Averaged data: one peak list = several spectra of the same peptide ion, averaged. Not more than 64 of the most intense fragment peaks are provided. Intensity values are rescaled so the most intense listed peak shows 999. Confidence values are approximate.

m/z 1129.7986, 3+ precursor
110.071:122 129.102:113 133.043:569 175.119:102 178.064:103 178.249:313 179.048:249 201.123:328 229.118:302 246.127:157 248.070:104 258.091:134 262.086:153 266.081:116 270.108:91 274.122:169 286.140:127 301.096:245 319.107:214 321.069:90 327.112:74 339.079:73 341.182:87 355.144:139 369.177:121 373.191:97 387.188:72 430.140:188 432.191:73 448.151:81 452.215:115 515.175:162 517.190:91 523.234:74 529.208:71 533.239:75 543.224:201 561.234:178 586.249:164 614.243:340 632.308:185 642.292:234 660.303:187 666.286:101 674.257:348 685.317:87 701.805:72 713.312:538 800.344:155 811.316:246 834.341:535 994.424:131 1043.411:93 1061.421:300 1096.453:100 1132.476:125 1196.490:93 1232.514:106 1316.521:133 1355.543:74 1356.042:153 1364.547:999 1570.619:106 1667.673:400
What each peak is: 179.048 = y1 +C(cam), 266.081 = y2 +S, 674.257 = y6, 811.316 = y7 +H, 1570.619 = y13, 1667.673 = y14 +P, 834.341 = y14(2+), 1364.547 = y23(2+), 229.118 = b2 +VE, 286.140 = b3 +G, 387.188 = b4 +T, 660.303 = b6 +C(cam)L, 248.070 = y2-H2O, 319.107 = y3-H2O, 448.151 = y4-H2O, 1356.042 = y23-NH3(2+), 369.177 = b4-H2O, 529.208 = b5-H2O, 642.292 = b6-H2O, 201.123 = a2, 632.308 = a6, 246.127 = internal C(cam)L-CO, 258.091 = internal PC(cam), 262.086 = internal TC(cam), 274.122 = internal C(cam)L, 321.069 = internal C(cam)C(cam), 355.144 = internal PPC(cam), 432.191 = internal GTC(cam)L, 515.175 = internal PPC(cam)C(cam), 517.190 = internal PC(cam)C(cam)V, 614.243 = internal PPC(cam)C(cam)V, 713.312 = internal PPC(cam)C(cam)VV, 110.071 = imm H, 133.043 = imm C(cam)
Putative peptide: VEGTC(cam)LPPC(cam)C(cam)VVSC(cam)TPPTC(cam)C(cam)QLHHAEASC(cam)
Assignment confidence: 90%
PTMs: carbamidomethylation on C5, carbamidomethylation on C9, carbamidomethylation on C10, carbamidomethylation on C14, carbamidomethylation on C19, carbamidomethylation on C20 and carbamidomethylation on C29; Molecular formula: C135H215N41O47S7; Matched intensity: 67%; Bonds covered: 10 of 28; Source protein: Keratin-associated protein 1-3 (KRTAP1-3, Q8IUG1); Location: 115-143; Taxon: Homo sapiens; Order not fixed by the main ion series: V1-E2, C5-L6, P7-T15, P17-L22, H24-A27

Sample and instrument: Species sampled: Homo sapiens. Dissociation method: HCD.